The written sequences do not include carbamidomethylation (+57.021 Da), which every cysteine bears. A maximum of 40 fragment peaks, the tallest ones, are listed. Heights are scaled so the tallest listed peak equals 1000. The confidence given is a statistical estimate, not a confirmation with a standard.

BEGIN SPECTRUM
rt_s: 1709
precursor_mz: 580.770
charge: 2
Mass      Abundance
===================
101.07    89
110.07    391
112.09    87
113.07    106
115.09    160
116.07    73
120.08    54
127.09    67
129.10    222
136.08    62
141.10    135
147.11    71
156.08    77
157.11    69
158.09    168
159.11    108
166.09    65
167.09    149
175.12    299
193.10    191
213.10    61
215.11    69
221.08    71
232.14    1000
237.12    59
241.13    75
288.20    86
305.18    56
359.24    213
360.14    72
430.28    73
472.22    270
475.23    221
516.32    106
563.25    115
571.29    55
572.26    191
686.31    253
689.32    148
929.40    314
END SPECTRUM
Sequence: READVDQDGR (near certain)
Modified residues: none
Molecular formula: C44H73N17O20
Monoisotopic mass: 1159.5218 Da
Intensity explained: 53%
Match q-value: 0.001
Protein match: Calmodulin-like protein 5 (CALML5, Q9NZT1)
Protein positions: 124-133
Species: Homo sapiens
Termini: one end was not made by the enzyme
Order taken from the database: R1-D4, Q7-D8
Ions assigned: 101.07 (imm Q) | 112.09 (imm R-NH3) | 157.11 (y1-H2O) | 158.09 (y1-NH3) | 175.12 (y1) | 215.11 (y2-NH3) | 232.14 (y2) | 472.22 (b4) | 475.23 (y4) | 571.29 (b5) | 572.26 (p-NH3(2+)) | 686.31 (b6) | 689.32 (y6) | 929.40 (b8)

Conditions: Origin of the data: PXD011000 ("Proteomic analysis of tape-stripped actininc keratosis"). The sample was sourced from Homo sapiens. Proteolysis was carried out with trypsin. Recorded with HCD fragmentation (instrument: Q Exactive).